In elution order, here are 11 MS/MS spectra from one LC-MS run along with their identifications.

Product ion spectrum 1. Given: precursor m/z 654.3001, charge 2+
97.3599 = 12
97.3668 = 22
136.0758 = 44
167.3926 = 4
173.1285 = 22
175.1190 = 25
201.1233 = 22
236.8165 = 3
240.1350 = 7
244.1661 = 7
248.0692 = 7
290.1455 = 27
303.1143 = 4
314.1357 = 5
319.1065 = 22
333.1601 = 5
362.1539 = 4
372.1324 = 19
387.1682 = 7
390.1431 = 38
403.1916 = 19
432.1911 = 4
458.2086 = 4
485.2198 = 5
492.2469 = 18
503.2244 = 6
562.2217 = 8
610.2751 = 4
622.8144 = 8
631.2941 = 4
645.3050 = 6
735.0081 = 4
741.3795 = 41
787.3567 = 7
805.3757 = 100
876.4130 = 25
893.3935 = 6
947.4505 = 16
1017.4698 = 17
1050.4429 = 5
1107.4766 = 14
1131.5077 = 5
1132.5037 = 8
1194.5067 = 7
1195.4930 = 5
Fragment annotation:
mz,ion
173.13,a2
201.12,b2
240.14,b3-H2O
244.17,y2
248.07,int SGC
303.11,int GCAA
314.14,int PTD
319.11,int SGCA
403.19,y7 2+
432.19,b5
485.22,b6-H2O
492.25,y4
503.22,b6
562.22,int PTDTM[+15.9949]
741.38,y7-CH4SO
787.36,y7-H2O
805.38,y7
876.41,y8
947.45,y9
1107.48,y11
1194.51,y12
Match: LSGCAAPTDTM[+15.9949]PK - 90%
Observed mass: 1306.586 Da

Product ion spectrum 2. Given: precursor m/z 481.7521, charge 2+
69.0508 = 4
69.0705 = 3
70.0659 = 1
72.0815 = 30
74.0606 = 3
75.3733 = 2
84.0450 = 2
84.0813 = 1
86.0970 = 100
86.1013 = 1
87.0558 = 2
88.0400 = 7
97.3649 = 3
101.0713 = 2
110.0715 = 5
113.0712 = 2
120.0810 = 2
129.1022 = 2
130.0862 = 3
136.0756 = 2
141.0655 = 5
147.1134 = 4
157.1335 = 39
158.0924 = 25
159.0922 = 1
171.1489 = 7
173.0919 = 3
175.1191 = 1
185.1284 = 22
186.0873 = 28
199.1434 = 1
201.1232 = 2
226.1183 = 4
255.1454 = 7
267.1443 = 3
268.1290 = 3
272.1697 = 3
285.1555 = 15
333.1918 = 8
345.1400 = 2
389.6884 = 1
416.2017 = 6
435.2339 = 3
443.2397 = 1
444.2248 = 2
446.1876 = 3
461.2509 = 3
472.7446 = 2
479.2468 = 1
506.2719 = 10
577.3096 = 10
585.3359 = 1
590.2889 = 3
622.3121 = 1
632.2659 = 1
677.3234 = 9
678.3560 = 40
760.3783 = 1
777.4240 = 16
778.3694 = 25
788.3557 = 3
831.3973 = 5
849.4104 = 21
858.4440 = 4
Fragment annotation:
mz,ion
74.06,immonium T
84.05,immonium E-H2O
84.08,immonium K-NH3
86.10,immonium L/I
101.07,immonium Q
129.10,y1-H2O
130.09,y1-NH3
147.11,y1
157.13,a2
159.09,immonium W
173.09,int AT
185.13,b2
333.19,y2
345.14,int SEQ
389.69,y6 2+
416.20,y7-H2O 2+
443.24,y3-H2O
444.22,y3-NH3
446.19,int TSEQ
461.25,y3
472.74,precursor-H2O 2+
590.29,y4
677.32,y5
778.37,y6
831.40,y7-H2O
849.41,y7
Match: IATSEQWK - 99%
Modified residues: none; Monoisotopic mass: 961.4869 Da; Precursor mass error: +2.9 ppm; Observed mass: 961.490 Da; Residues whose order the peaks leave open: none

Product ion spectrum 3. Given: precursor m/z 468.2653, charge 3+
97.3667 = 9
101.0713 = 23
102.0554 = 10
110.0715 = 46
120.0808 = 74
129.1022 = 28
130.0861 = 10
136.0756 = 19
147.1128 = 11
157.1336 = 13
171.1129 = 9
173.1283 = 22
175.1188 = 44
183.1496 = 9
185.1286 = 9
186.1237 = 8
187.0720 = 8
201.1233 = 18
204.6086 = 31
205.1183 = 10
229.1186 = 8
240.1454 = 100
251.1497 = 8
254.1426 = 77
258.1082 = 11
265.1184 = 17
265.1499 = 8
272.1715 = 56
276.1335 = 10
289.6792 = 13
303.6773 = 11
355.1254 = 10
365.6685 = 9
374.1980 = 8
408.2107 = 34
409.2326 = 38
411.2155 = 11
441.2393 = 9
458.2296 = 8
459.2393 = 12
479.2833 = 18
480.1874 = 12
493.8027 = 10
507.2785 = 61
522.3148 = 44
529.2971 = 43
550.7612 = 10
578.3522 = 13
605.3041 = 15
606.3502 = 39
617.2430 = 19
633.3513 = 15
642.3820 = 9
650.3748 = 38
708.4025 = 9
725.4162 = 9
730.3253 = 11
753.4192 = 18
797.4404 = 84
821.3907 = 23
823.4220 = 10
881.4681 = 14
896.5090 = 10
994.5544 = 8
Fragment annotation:
mz,ion
101.07,immonium Q
110.07,immonium H
120.08,immonium F
175.12,y1
204.61,b3 2+
205.12,y3 2+
251.15,int LH
254.14,b4 2+
272.17,y2
276.13,int FQ
303.68,b5 2+
408.21,b3
409.23,y3
441.24,b7 2+
479.28,a4
507.28,b4
522.31,y4
578.35,a5
606.35,b5
633.35,y5-NH3
650.37,y5
725.42,a6
753.42,b6
797.44,y6
881.47,b7
896.51,y7
994.55,b8
Match: RHNVVFQLHPR - 99%
Modified residues: none; Monoisotopic mass: 1401.7742 Da; Precursor mass error: -0.1 ppm; Observed mass: 1401.774 Da; Residues whose order the peaks leave open: R1-N3

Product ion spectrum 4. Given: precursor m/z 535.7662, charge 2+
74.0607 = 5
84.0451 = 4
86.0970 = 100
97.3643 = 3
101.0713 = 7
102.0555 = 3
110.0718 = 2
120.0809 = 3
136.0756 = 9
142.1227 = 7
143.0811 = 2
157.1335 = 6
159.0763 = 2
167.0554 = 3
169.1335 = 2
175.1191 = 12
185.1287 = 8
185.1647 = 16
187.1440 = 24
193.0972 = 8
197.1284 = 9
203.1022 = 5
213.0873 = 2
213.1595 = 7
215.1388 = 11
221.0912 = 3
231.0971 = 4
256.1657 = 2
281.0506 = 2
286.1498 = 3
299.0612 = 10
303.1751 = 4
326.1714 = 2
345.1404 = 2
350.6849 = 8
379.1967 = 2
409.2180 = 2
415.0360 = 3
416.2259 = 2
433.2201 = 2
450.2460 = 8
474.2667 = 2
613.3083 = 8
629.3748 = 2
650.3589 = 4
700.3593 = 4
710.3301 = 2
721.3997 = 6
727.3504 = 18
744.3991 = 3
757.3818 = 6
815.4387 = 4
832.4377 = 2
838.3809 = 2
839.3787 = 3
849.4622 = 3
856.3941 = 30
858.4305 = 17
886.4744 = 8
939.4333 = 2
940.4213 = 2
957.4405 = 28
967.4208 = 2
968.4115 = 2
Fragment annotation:
mz,ion
74.06,immonium T
84.05,immonium E-H2O
86.10,immonium L/I
101.07,immonium Q
102.06,immonium E
120.08,immonium F
136.08,immonium Y
175.12,y1
187.14,a2
197.13,b2-H2O
203.10,int TE-CO
213.09,int TE-H2O
215.14,b2
231.10,int TE
286.15,y2-NH3
303.18,y2
326.17,b3-H2O
345.14,int TEN
433.22,y3-NH3
450.25,y3
613.31,y4
710.33,y5-NH3
727.35,y5
838.38,y6-H2O
856.39,y6
939.43,y7-H2O
940.42,y7-NH3
957.44,y7
Match: ITENYFQR - 99%
Modified residues: none; Monoisotopic mass: 1069.5193 Da; Precursor mass error: -1.3 ppm; Observed mass: 1069.518 Da; Residues whose order the peaks leave open: none
Probably co-isolated: GYQALQAYR, charge 2, m/z 535.27; its peaks: b2 221.09, y3 409.22, y5 650.36, y6 721.40, y7 849.46

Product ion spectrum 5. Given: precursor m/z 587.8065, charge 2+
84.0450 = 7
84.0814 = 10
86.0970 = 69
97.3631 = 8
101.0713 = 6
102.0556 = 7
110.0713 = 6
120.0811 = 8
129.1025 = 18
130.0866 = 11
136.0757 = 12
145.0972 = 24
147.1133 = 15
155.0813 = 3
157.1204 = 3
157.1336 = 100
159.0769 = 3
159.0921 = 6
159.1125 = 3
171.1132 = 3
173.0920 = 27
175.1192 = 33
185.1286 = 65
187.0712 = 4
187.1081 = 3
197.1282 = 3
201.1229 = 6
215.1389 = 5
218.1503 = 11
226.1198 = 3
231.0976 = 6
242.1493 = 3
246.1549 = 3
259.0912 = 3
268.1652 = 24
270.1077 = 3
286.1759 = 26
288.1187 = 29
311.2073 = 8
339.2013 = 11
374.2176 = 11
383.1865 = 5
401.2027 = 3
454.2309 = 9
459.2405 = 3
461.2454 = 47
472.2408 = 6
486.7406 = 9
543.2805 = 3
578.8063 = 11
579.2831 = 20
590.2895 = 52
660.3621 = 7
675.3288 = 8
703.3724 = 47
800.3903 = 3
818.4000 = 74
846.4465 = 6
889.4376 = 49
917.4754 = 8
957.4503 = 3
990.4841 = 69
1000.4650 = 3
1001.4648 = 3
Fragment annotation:
mz,ion
84.05,immonium E-H2O
86.10,immonium L/I
102.06,immonium E
145.10,int TA-CO
155.08,int TA-H2O
157.13,a2
159.08,int AD-CO
173.09,int TA
175.12,y1
185.13,b2
187.07,int AD
197.13,int LT-H2O
215.14,int LT
246.15,y2
268.17,b3-H2O
270.11,int TAD-H2O
286.18,b3
288.12,int TAD
339.20,b4-H2O
374.22,y4
401.20,int LTAD
454.23,b5-H2O
461.25,y5
472.24,b5
486.74,y10-H2O 2+
543.28,y11-H2O 2+
578.81,precursor-H2O 2+
590.29,y6
703.37,y7
800.39,y8-H2O
818.40,y8
889.44,y9
990.48,y10
Match: ALTADLESGAAR - 99%
Modified residues: none; Monoisotopic mass: 1173.5990 Da; Precursor mass error: -0.4 ppm; Observed mass: 1173.598 Da; Residues whose order the peaks leave open: A1-L2, G9-A10

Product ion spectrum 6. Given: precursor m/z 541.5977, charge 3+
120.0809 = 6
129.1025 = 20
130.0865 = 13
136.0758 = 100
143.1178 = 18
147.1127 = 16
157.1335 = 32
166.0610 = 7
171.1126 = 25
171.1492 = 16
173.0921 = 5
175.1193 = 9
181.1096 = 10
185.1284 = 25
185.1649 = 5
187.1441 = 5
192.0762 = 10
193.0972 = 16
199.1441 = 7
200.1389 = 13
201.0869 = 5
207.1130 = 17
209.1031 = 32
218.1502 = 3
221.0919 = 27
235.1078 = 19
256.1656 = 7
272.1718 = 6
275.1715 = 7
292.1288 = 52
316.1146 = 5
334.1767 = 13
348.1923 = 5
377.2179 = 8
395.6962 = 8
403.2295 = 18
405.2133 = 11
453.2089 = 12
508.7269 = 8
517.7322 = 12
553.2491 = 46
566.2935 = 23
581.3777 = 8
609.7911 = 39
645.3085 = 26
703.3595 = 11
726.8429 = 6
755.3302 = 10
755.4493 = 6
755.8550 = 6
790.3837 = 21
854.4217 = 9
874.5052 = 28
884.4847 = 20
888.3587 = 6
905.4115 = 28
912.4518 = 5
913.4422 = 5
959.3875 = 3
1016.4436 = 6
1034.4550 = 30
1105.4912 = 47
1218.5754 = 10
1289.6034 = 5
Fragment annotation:
mz,ion
129.10,y1-H2O
130.09,y1-NH3
136.08,immonium Y
143.12,a2
147.11,y1
157.13,int AL-CO
171.11,b2
173.09,int AE-CO
185.13,int AL
193.10,int GY-CO
200.14,y2-H2O
201.09,int AE
207.11,int YA-CO
218.15,y2
221.09,int GY
235.11,int YA
256.17,int ALA
275.17,y3
292.13,int GYA
316.11,int AED
334.18,b3
348.19,int YAL
377.22,a4
395.70,y8 2+
403.23,y5
405.21,b4
453.21,y9 2+
508.73,y10-H2O 2+
517.73,y10 2+
553.25,y11 2+
566.29,y6
609.79,y12 2+
645.31,y13 2+
703.36,y7
726.84,y14 2+
790.38,y8
905.41,y9
1016.44,y10-H2O
1034.46,y10
1105.49,y11
1218.58,y12
1289.60,y13
Match: IGYALAEDSHYGAGAK - 98%
Modified residues: none; Monoisotopic mass: 1621.7736 Da; Precursor mass error: -1.5 ppm; Observed mass: 1621.771 Da; Residues whose order the peaks leave open: I1-G2, G12-A13

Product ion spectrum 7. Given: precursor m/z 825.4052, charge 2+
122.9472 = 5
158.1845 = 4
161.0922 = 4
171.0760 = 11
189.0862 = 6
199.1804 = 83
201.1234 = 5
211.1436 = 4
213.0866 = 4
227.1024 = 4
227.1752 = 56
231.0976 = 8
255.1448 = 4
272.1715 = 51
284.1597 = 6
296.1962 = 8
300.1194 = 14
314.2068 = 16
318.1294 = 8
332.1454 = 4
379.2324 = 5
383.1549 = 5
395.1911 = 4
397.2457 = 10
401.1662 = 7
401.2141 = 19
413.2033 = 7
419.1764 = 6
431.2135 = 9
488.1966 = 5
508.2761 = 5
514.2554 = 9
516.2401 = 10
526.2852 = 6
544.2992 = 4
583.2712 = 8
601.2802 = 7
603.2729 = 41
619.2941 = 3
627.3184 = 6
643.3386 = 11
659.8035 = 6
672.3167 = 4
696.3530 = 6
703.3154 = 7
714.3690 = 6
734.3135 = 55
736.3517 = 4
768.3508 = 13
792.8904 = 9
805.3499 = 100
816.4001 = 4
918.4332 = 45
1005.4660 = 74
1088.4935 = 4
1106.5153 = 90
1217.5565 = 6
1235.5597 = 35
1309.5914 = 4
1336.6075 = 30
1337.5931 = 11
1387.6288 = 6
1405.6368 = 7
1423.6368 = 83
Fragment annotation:
mz,ion
161.09,int ST-CO
171.08,int ST-H2O
189.09,int ST
199.18,a2
201.12,int LS
213.09,int TE-H2O
227.10,int EP
227.18,b2
231.10,int TE
255.14,y2-NH3
272.17,y2
296.20,b3-H2O
300.12,int STE-H2O
314.21,b3
318.13,int STE
332.15,int TET
397.25,b4-H2O
401.21,y3
419.18,int STET
431.21,int LSTE
516.24,y4
526.29,b5-H2O
544.30,b5
603.27,y5
659.80,y12-H2O 2+
703.32,y13-H2O 2+
714.37,b7-H2O
734.31,y6
805.35,y7
816.40,precursor-H2O 2+
918.43,y8
1005.47,y9
1088.49,y10-H2O
1106.52,y10
1217.56,y11-H2O
1235.56,y11
1336.61,y12
1405.64,y13-H2O
1423.64,y13
Match: LLSTETSLAMSDEPR - 99%
Modified residues: none; Monoisotopic mass: 1648.7978 Da; Precursor mass error: -1.2 ppm; Observed mass: 1648.796 Da; Residues whose order the peaks leave open: P14-R15

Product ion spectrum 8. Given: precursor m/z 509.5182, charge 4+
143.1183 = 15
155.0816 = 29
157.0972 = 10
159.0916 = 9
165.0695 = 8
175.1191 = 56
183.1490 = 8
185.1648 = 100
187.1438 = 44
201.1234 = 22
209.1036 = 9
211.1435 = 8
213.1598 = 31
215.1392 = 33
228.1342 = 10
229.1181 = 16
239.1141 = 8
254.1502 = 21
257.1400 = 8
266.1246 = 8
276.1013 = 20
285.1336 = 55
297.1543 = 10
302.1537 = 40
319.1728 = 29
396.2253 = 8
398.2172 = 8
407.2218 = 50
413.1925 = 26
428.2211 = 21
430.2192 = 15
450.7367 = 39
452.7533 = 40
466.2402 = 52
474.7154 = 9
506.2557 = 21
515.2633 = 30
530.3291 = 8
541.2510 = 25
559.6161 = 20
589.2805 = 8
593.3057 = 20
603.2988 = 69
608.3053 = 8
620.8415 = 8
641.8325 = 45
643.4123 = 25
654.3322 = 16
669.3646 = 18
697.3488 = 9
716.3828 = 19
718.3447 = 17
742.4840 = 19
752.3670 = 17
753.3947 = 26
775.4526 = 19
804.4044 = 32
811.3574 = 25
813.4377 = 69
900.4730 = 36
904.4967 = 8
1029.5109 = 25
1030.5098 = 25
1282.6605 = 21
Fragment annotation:
mz,ion
155.08,int PG
157.10,int GV
175.12,y1
183.15,int PL-CO
185.16,a2
201.12,int VE-CO
211.14,int PL
213.16,b2
229.12,int VE
254.15,int PGV
257.14,int FH-CO
266.12,int HQ
285.13,int FH
302.15,y5 2+
319.17,y3
398.22,y7-H2O 2+
407.22,y7 2+
413.19,int FHQ
428.22,y12 3+
450.74,y8 2+
466.24,y4
506.26,y9-H2O 2+
515.26,y9 2+
541.25,int FHQQ
593.31,y11 2+
603.30,y5
608.31,y16 3+
641.83,y12 2+
697.35,y13-NH3 2+
716.38,y6
753.39,b6
813.44,y7
900.47,y8
1029.51,y9
1030.51,y9 isotope
1282.66,y12
Match: VIFHQQPGVESPLHFGSR - 99%
Modified residues: none; Monoisotopic mass: 2034.0435 Da; Precursor mass error: +0.1 ppm; Observed mass: 2034.044 Da; Residues whose order the peaks leave open: V1-I2, F3-Q6, G8-V9, G16-S17

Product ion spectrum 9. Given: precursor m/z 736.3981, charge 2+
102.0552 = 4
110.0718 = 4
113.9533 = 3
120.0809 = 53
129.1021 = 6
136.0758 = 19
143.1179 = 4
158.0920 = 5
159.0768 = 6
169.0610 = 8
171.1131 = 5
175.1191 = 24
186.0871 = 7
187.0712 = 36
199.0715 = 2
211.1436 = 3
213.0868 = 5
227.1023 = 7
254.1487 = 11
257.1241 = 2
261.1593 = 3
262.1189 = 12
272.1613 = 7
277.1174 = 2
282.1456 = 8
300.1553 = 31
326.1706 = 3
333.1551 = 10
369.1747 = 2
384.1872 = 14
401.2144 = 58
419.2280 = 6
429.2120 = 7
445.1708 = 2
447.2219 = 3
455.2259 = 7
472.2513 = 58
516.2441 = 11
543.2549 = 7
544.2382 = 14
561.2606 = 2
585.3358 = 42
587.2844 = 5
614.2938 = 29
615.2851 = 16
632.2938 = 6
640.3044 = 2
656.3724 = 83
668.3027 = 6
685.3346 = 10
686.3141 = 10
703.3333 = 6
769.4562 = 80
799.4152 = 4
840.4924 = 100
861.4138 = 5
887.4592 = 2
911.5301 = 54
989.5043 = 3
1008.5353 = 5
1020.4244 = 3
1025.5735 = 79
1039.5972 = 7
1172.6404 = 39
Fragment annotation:
mz,ion
102.06,a1
120.08,immonium F
143.12,int GL-CO
158.09,y1-NH3
159.08,a2
169.06,b2-H2O
171.11,int GL
175.12,y1
186.09,int NA
187.07,b2
227.10,int PE
257.12,int NAA
261.16,int LF
262.12,int FN
272.16,a3
282.15,b3-H2O
300.16,b3
333.16,int FNA
384.19,y3-NH3
401.21,y3
419.23,a4
429.21,b4-H2O
447.22,b4
455.23,y4-NH3
472.25,y4
543.25,b5-H2O
544.24,b5-NH3
561.26,b5
585.34,y5
614.29,b6-H2O
656.37,y6
685.33,b7-H2O
686.31,b7-NH3
769.46,y7
840.49,y8
887.46,b9
911.53,y9
1025.57,y10
1172.64,y11
Match: EGLFNAALALAPER - 99%
Modified residues: none; Monoisotopic mass: 1470.7831 Da; Precursor mass error: -1.0 ppm; Observed mass: 1470.782 Da; Residues whose order the peaks leave open: E1-G2, P12-E13

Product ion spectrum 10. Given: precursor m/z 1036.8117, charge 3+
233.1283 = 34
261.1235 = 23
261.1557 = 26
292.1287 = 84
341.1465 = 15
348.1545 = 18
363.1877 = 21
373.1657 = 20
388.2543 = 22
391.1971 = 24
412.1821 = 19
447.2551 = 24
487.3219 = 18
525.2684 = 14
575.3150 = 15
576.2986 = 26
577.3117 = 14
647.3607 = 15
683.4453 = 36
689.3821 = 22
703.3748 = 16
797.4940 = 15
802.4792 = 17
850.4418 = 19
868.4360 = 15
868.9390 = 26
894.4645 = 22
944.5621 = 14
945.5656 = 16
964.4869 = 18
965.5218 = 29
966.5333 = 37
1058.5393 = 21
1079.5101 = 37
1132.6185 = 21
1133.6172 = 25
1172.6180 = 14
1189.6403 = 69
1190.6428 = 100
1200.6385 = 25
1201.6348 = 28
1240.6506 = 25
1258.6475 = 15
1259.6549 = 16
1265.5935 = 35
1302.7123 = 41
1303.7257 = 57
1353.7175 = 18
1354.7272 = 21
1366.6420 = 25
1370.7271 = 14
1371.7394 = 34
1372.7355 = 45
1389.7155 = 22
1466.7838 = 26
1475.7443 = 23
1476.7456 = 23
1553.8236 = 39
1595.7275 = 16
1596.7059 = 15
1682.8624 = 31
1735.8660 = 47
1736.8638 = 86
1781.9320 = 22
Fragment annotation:
mz,ion
261.16,y2
373.17,b2
447.26,y4
575.32,y5
703.37,y6
850.44,y7
894.46,b7
964.49,y8
1079.51,y9
1265.59,y10
1366.64,y11
1595.73,b14
Match: WWLLSHAPESGDSEFTWDNFQQSVNK - 90%
Modified residues: none; Monoisotopic mass: 3107.4050 Da; Precursor mass error: +2.7 ppm; Observed mass: 3107.413 Da; Residues whose order the peaks leave open: L3-A7, P8-E14, S23-V24, N25-K26

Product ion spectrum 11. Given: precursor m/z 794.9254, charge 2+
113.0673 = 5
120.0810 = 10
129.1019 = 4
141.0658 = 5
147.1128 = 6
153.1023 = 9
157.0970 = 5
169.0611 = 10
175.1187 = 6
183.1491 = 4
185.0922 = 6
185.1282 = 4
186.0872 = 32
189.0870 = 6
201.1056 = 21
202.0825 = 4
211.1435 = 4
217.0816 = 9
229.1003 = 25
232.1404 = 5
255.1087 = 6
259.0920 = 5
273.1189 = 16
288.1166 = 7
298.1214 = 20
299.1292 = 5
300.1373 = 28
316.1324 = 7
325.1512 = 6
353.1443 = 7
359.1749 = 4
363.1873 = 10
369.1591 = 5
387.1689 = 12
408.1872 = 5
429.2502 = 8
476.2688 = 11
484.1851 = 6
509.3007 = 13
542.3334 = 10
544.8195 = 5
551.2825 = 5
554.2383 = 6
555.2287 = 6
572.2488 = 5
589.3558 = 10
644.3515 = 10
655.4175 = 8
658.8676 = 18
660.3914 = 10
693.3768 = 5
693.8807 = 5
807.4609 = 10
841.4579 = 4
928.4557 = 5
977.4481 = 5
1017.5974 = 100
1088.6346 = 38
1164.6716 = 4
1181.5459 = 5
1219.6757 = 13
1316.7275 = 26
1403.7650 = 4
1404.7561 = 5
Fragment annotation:
mz,ion
120.08,immonium F
129.10,y1-H2O
147.11,y1
157.10,int SP-CO
169.06,b2-NH3
183.15,int PL-CO
185.09,int SP
185.13,int AL
186.09,b2
189.09,int SE-CO
201.11,int PM-CO
202.08,int NS
211.14,int PL
217.08,int SE
229.10,int PM
255.11,b3-H2O
273.12,b3
298.12,int SPM-H2O
300.14,int PMA
316.13,int SPM
353.14,b4-NH3
363.19,y3
387.17,int SPMA
429.25,int APLF
476.27,y4
484.19,b5-NH3
509.30,y9 2+
542.33,int PLFAL
544.82,y10 2+
554.24,b6-H2O
555.23,b6-NH3
572.25,b6
589.36,y5
655.42,int PLFALL
658.87,y12 2+
660.39,y6
693.38,y13-H2O 2+
693.88,y13-H2O 2+ isotope
807.46,y7
1017.60,y9
1088.63,y10
1219.68,y11
1316.73,y12
1403.77,y13
Match: ANSPMAPLFALLSEK - 99%
Modified residues: none; Monoisotopic mass: 1587.8331 Da; Precursor mass error: +2.0 ppm; Observed mass: 1587.836 Da; Residues whose order the peaks leave open: A1-N2, P7-L8, S13-E14

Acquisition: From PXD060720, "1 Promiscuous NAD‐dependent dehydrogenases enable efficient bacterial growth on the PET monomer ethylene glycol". The origin of the sample is Paracoccus denitrificans SD1. Experimental condition: material: cells. Proteins were digested with trypsin. Instrument: Orbitrap Exploris 480 (fragmentation by HCD).